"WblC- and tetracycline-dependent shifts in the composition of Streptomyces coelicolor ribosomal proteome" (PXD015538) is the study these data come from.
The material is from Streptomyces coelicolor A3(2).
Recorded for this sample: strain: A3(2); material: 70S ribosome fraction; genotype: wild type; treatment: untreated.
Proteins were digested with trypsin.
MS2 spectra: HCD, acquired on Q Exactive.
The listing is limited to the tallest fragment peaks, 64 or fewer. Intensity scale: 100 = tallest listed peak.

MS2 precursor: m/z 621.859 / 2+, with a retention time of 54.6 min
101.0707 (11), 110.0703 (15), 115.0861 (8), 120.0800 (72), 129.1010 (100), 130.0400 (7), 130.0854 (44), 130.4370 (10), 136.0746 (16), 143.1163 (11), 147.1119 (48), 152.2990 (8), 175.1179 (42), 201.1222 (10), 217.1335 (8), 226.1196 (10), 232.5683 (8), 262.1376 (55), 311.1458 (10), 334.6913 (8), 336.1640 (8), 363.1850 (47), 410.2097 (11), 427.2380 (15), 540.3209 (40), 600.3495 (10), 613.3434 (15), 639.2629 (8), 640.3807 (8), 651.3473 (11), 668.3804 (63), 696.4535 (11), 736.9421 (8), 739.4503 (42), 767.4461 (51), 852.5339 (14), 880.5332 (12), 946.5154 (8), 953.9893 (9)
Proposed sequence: (carb)-RQVLQVITDK - 85%
Chemical formula: C53H95N17O17
Calculated monoisotopic mass: 1241.7092 Da
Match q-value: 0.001
Taxon: Streptomyces coelicolor
Neutral mass: 1241.703 Da
Order not shown by the fragments: R1-V3
Labelled peaks: {"Q immonium": 101.0707, "y1-H2O": 129.1010, "y1-NH3": 130.0854, "y1": 147.1119, "y2": 262.1376, "b2-NH3": 311.1458, "b5²⁺": 334.6913, "y3": 363.1850, "b3-NH3": 410.2097, "b3": 427.2380, "b4": 540.3209, "parent-NH3²⁺": 613.3434, "a5": 640.3807, "b5-NH3": 651.3473, "b5": 668.3804, "a6": 739.4503, "b6": 767.4461, "a7": 852.5339, "b7": 880.5332}